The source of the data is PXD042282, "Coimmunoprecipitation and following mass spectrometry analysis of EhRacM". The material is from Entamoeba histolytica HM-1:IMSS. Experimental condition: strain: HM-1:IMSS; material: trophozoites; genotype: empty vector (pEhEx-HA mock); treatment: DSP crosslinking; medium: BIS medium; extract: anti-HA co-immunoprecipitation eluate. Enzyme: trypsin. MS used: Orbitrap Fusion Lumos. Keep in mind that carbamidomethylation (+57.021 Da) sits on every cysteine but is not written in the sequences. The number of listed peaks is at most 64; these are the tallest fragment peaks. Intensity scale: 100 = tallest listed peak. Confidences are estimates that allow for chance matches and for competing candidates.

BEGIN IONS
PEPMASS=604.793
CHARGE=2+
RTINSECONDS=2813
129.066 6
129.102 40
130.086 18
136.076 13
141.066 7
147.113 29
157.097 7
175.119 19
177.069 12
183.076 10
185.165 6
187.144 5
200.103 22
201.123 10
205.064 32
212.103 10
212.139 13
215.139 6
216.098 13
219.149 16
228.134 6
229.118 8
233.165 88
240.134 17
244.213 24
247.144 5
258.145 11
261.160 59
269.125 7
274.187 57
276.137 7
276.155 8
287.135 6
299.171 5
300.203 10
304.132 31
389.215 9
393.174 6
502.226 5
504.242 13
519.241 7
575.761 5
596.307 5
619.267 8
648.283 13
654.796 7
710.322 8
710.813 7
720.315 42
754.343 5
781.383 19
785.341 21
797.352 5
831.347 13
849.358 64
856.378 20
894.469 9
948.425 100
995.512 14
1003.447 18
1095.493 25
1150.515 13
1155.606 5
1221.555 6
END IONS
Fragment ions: 948.425 (y8); 233.165 (a2); 849.358 (y7); 261.160 (b2); 274.187 (y2); 720.315 (y6); 1095.493 (y9); 175.119 (y1); 219.149 (int. FV-CO); 504.242 (y4); 831.347 (y7-H2O); 201.123 (int. VE-CO); 389.215 (y3); 619.267 (y5); 229.118 (int. VE); 247.144 (int. FV)
First choice: IFVETDDDVR
Confidence: 0.99
Lower-ranked matches: nothing close
Mods: none | Chemical formula: C52H81N13O20 | Calculated mass: 1207.5721 Da | Backbone bonds with an ion: 9 of 9 | Species: Entamoeba histolytica | Precursor neutral mass: 1207.571 Da | Residues the ladder does not order: none
Further peaks fit a co-eluting peptide: M[+15.9949]GVAQSAFFAHENEEK [z=3] - 147.113 (y1); 205.064 (b2); 276.155 (y2); 304.132 (b3); 519.241 (y4); 648.283 (y5); 785.341 (y6); 856.378 (y7); 1003.447 (y8); 1150.515 (y9); 1221.555 (y10)